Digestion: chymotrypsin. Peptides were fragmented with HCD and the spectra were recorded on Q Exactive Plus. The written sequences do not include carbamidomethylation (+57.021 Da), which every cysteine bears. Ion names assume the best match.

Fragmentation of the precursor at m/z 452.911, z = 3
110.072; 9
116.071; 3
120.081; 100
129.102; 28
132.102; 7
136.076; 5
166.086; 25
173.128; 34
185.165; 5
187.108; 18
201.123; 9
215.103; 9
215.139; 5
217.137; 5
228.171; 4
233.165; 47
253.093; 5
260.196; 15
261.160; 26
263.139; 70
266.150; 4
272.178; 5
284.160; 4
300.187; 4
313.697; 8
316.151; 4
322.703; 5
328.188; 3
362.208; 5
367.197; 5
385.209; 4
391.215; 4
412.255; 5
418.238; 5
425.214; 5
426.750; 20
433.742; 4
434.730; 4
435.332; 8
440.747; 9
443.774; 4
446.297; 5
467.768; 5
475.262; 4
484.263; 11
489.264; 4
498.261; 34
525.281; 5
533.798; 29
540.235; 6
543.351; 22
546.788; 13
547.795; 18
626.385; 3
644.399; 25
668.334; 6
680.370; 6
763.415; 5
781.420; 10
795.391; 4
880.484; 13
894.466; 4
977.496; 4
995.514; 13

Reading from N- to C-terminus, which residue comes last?
F, that is, phenylalanine.

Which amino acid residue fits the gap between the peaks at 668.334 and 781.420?
A residue mass of 113.084, that of leucine or isoleucine (L/I), matches the observed gap of 113.086.

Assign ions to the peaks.
y1 +F = 166.086; y2 +P = 263.139; y3 +V = 362.208; b2 +SL = 201.123; b3 +D = 316.151; b5 +HS = 540.235; b6 +K = 668.334; b7 +L = 781.420; b7²⁺ = 391.215; b8 +V = 880.484; b8²⁺ = 440.747; b9 +D = 995.514; b9²⁺ = 498.261; b10²⁺ +V = 547.795; b7-H2O = 763.415; b9-H2O = 977.496; a2 = 173.128; internal VD-CO = 187.108; internal VD = 215.103; internal DH = 253.093; internal LVD = 328.188; Imm-H = 110.072; Imm-F = 120.081

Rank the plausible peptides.
SLDHSKLVDVPF [99%]

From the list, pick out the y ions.
y1, y2 and y3.

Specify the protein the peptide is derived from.
Amyloid beta precursor protein binding family B member 1 (APBB1, O00213), residues 517 to 528.

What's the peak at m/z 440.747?
What appears at m/z 440.747 is b8²⁺, namely the first 8 residues (SLDHSKLV), charge 2+.